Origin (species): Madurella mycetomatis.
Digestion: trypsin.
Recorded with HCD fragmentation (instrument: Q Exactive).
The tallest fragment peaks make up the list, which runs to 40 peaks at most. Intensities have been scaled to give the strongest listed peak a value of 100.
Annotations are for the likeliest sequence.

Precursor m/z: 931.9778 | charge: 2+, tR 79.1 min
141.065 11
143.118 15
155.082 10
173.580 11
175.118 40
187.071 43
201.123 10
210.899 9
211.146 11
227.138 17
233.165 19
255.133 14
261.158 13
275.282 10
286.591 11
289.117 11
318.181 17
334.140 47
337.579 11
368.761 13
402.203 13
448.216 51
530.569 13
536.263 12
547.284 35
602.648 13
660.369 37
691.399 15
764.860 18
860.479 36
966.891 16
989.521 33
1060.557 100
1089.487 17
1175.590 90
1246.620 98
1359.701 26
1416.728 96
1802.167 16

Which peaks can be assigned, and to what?
y10 = 1060.557 | y12 = 1246.620 | y14 = 1416.728 | y11 = 1175.590 | y4 = 448.216 | b3 = 334.140 | b2 = 187.071 | y1 = 175.118 | y6 = 660.369 | y8 = 860.479 | y5 = 547.284 | y9 = 989.521 | y13 = 1359.701 | FL-CO internal = 233.165 | FLG internal = 318.181 | FL internal = 261.158 | TV internal = 201.123

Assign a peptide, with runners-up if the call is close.
GEFLGLADAETVLVGSER
ID confidence: 99%
Competing matches: -